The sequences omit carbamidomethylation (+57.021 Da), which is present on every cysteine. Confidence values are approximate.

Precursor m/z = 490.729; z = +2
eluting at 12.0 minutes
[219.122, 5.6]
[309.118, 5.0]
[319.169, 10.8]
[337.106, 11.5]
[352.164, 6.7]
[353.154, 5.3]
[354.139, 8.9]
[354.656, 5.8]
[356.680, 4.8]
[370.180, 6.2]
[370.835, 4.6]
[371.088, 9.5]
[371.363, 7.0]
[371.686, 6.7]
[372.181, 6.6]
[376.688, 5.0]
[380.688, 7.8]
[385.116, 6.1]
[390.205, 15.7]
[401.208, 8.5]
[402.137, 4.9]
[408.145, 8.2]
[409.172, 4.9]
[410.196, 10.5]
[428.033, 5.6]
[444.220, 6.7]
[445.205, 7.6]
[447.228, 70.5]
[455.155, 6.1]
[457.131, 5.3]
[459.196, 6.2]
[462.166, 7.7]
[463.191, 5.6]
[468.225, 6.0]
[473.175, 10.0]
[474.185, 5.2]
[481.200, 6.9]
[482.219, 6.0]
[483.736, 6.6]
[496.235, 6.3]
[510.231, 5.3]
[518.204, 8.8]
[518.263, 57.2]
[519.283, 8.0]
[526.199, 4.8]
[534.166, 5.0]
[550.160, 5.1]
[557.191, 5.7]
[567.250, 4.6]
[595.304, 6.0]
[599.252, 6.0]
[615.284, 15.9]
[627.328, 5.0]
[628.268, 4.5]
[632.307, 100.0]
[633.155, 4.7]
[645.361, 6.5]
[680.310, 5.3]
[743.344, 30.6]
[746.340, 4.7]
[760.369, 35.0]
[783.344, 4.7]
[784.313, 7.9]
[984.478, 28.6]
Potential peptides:
1. GYQNAGASGR, almost certain
Formula: C39H61N15O15
Calculated mass: 979.4472 Da
Explained intensity: 52%
Cleavages seen: 6 of 9
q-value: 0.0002
Protein's organism: Caulobacter vibrioides
Measured neutral mass: 979.443 Da
Termini: one end was not made by the enzyme
Order taken from the database: G1-Y2, S8-R10
Interpreted peaks: y7+ (632.307), y5+ (447.228), y6+ (518.263), y8+ (760.369), y8-NH3+ (743.344), y7-NH3+ (615.284), y4+ (390.205), y3+ (319.169), y8++ (380.688), y8-H2O++ (371.686), y8-NH3++ (372.181), precursor-NH3++ (482.219), b4+ (463.191)

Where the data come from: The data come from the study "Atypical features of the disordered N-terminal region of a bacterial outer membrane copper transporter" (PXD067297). The sample material stems from Caulobacter vibrioides NA1000. Experimental condition: strain: NA1000; medium: PYE. The peptides come from proteins digested with trypsin. The peptides were measured on timsTOF Pro.